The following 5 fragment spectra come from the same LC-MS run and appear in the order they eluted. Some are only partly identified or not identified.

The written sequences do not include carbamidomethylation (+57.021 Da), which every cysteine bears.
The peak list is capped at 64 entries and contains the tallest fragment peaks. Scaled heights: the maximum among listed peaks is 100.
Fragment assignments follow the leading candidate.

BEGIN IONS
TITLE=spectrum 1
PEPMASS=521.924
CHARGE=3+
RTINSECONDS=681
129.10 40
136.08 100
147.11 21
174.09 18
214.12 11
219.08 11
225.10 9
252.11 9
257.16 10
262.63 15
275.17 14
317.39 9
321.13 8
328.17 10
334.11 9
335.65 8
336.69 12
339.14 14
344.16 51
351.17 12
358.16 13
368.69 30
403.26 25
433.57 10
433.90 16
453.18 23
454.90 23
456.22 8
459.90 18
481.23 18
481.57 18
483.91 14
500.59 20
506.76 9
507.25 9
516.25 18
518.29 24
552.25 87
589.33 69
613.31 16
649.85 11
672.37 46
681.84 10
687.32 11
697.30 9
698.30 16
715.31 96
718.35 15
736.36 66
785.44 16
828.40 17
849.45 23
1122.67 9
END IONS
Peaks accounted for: [(129.10, "y1-H2O"), (136.08, "imm Y"), (147.11, "y1"), (174.09, "a2"), (214.12, "int NV"), (219.08, "int M(ox)A"), (225.10, "int SH"), (252.11, "int HN"), (257.16, "y2-H2O"), (275.17, "y2"), (321.13, "b3-H2O"), (334.11, "int M(ox)AD"), (336.69, "y6-CH4SO 2+"), (339.14, "b3"), (358.16, "b6 2+"), (368.69, "y6 2+"), (403.26, "y3"), (453.18, "b4"), (454.90, "y11 3+"), (483.91, "y12 3+"), (500.59, "p-CH4SO 3+"), (506.76, "y8 2+"), (507.25, "y8 2+ isotope"), (516.25, "p-NH3 3+"), (518.29, "y4"), (552.25, "b5"), (589.33, "y5"), (613.31, "y10 2+"), (672.37, "y6-CH4SO"), (681.84, "y11 2+"), (687.32, "a6"), (697.30, "b6-H2O"), (698.30, "b6-NH3"), (715.31, "b6"), (718.35, "y6-H2O"), (736.36, "y6"), (785.44, "y7-CH4SO"), (828.40, "b7"), (849.45, "y7")]
Sequence: NSHNVYIM(ox)ADKQK - firm
Bonds covered: 12 of 12
Species: Aequorea victoria
Peptide ends: one end was not made by the enzyme

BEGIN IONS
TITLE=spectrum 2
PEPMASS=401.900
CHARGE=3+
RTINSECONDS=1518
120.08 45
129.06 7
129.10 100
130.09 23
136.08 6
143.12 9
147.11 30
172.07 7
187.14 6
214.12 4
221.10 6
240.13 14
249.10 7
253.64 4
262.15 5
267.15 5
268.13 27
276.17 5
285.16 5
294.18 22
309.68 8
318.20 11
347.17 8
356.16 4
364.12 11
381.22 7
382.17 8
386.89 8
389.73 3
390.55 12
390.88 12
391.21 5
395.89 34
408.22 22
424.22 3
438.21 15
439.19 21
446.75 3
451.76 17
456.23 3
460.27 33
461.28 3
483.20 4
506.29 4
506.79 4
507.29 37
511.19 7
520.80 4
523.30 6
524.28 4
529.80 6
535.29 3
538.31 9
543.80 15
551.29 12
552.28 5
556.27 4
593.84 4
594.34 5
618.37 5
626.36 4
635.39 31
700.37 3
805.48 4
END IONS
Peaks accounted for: [(120.08, "imm F"), (129.10, "y1-H2O"), (130.09, "y1-NH3"), (147.11, "y1"), (172.07, "int NG"), (214.12, "int VN"), (267.15, "b2-H2O"), (268.13, "b2-NH3"), (276.17, "y2-H2O"), (285.16, "b2"), (294.18, "y2"), (309.68, "y5-NH3 2+"), (318.20, "y5 2+"), (382.17, "b3-NH3"), (389.73, "b7-H2O 2+"), (395.89, "p-H2O 3+"), (408.22, "y3"), (438.21, "b4-H2O"), (439.19, "b4-NH3"), (446.75, "b8-H2O 2+"), (451.76, "y8-NH3 2+"), (460.27, "y8 2+"), (507.29, "y4"), (529.80, "y9-NH3 2+"), (538.31, "y9 2+"), (551.29, "b5-H2O"), (552.28, "b5-NH3"), (618.37, "y5-NH3"), (635.39, "y5"), (805.48, "y7")]
Sequence: QK(fo)NGIKVNFK - good
Bonds covered: 8 of 9
Species: Aequorea victoria

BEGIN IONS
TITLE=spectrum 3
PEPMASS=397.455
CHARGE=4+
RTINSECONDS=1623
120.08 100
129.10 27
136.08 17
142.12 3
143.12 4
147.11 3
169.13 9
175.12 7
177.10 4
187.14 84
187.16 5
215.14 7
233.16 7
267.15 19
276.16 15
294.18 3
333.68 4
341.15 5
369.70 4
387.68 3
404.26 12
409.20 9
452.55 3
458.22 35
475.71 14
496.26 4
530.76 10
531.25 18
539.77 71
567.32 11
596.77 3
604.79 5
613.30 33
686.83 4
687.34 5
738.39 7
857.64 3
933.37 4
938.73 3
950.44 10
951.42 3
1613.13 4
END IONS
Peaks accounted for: [(120.08, "imm F"), (136.08, "imm Y"), (175.12, "y1"), (187.14, "a2"), (215.14, "b2"), (276.16, "y2"), (341.15, "int KD(-h2o)D"), (369.70, "y6 2+"), (404.26, "y3"), (409.20, "y10 3+"), (458.22, "y11 3+"), (475.71, "y8 2+"), (530.76, "y9-H2O 2+"), (531.25, "y9-NH3 2+"), (539.77, "y9 2+"), (567.32, "y4"), (604.79, "y10-NH3 2+"), (613.30, "y10 2+"), (686.83, "y11 2+"), (687.34, "y11 2+ isotope"), (738.39, "y6"), (950.44, "y8")]
Sequence: TIFFKD(-h2o)DGNYKTR - tentative; else TIFFKDD(-h2o)GNYKTR - tentative
Too few site-determining ions to place the modification firmly.
Species: Aequorea victoria

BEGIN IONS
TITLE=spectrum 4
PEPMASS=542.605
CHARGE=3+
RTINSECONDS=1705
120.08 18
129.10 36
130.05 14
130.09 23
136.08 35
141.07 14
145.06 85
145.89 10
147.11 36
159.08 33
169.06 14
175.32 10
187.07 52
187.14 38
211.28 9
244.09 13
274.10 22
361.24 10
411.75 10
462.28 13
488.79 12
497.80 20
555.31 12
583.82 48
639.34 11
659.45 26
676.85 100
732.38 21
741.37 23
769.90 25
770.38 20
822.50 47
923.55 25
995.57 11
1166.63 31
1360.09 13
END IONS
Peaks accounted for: [(129.10, "y1-H2O"), (130.09, "y1-NH3"), (136.08, "imm Y"), (145.06, "b2"), (147.11, "y1"), (159.08, "int GE-CO"), (169.06, "int GE-H2O"), (187.07, "int GE"), (274.10, "b3"), (361.24, "y3"), (411.75, "y7 2+"), (462.28, "y8 2+"), (488.79, "y9-H2O 2+"), (497.80, "y9 2+"), (555.31, "y10 2+"), (583.82, "y11 2+"), (639.34, "y12-H2O 2+"), (659.45, "y6"), (676.85, "y13 2+"), (732.38, "y14-H2O 2+"), (741.37, "y14 2+"), (769.90, "y15 2+"), (822.50, "y7"), (923.55, "y8"), (1166.63, "y11")]
Sequence: SGEGEGDATYGKLTLK - firm
Bonds covered: 11 of 15
Species: Aequorea victoria
Peptide ends: one end was not made by the enzyme

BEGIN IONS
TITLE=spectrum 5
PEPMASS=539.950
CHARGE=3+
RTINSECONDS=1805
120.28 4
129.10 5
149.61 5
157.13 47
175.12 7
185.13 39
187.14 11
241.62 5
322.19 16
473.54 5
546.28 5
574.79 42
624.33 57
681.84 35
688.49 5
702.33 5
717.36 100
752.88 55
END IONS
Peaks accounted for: [(157.13, "a2"), (175.12, "y1"), (185.13, "b2"), (322.19, "y2"), (546.28, "y9 2+"), (574.79, "y10 2+"), (624.33, "y11 2+"), (681.84, "y12 2+"), (717.36, "y13 2+"), (752.88, "y14 2+")]
Sequence: LAADVGKSGTE(-h2o)REFR - speculative; else LAADVGKSGTERE(-h2o)FR - speculative; else LAADVGKSGT(-h2o)EREFR - speculative; else LAADVGKS(-h2o)GTEREFR - speculative
Too few site-determining ions to place the modification firmly.
Species: Homo sapiens

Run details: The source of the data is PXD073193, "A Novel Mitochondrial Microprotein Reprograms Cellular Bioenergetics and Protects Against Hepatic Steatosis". Taxonomy: Homo sapiens. The study looks for proteins that interact with MNP33, a newly found 28-amino-acid mitochondrial microprotein that protects against hepatic steatosis. Proteins were immunoprecipitated from human cells, run on a gel, and excised bands were analysed by LC-MS/MS in duplicate experiments. The sample: extract: immunoprecipitate, in-gel tryptic digest. The digestion used trypsin. Setup: Orbitrap Exploris 480, HCD.